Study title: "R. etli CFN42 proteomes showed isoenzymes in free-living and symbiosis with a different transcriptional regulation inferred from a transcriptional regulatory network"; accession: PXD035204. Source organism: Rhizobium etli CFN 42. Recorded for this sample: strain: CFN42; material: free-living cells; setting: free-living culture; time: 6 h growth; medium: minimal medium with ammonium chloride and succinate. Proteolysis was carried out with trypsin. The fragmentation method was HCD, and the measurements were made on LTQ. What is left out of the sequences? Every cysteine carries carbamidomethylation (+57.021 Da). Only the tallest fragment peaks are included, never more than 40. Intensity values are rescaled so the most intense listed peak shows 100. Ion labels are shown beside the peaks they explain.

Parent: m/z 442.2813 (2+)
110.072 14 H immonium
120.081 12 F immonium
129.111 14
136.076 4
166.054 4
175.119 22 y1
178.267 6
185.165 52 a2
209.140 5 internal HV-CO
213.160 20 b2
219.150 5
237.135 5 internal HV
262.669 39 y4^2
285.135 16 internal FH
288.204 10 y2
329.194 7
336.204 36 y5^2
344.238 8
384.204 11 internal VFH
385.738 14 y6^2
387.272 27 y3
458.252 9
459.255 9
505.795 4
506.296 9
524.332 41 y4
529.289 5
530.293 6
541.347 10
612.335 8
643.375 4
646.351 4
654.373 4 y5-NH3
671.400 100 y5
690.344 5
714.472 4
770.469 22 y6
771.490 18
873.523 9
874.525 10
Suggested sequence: IVFHVLR (99%)
Mods: none
Formula: C43H70N12O8
Mass error: +4.6 ppm
Intensity explained: 73%
Order not shown by the fragments: none